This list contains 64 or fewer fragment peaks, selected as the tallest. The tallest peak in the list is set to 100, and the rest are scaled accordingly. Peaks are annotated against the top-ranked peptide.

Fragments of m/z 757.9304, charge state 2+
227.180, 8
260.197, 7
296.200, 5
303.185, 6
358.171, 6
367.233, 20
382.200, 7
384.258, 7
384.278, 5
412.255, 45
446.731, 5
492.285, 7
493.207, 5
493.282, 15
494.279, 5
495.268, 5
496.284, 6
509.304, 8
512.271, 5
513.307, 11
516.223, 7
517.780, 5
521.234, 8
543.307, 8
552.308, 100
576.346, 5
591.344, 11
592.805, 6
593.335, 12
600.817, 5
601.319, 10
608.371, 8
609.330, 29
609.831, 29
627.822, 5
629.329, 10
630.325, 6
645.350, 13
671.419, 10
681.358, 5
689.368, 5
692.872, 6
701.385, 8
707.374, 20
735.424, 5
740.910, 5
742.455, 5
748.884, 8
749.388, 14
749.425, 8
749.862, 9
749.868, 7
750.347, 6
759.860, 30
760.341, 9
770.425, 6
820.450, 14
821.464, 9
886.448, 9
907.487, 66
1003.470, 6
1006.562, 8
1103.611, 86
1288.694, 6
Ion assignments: 260.197 y2 +IK, 492.285 y4 +TM, 593.335 y5 +T, 707.374 y6 +N, 820.450 y7 +I, 907.487 y8 +S, 1006.562 y9 +V, 1103.611 y10 +P, 552.308 y10(2+), 609.330 y11(2+) +N, 1288.694 y12 +A, 701.385 y13(2+) +L, 227.180 b2 +LL, 412.255 b4 +AN, 509.304 b5 +P, 608.371 b6 +V, 689.368 y6-H2O, 495.268 y9-NH3(2+), 543.307 y10-H2O(2+), 600.817 y11-NH3(2+), 692.872 y13-NH3(2+), 591.344 b6-NH3, 384.258 a4, 749.425 parent-NH3(2+), 609.831 y11(2+) iso1
Top candidate: LLANPVSINTTMIK
Confidence: secure
Could also be: none
PTMs: none; Mass error: -5.0 ppm; Matched intensity: 62%; Cleavages seen: 11 of 13; Residues whose order the peaks leave open: T11-M12, I13-K14

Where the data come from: Species: Flavobacterium sp. F52. Sample details: strain: DSM2064 (UW101); material: whole cells; medium: minimal A medium with glucose. Digested with trypsin. Spectra from Orbitrap Fusion.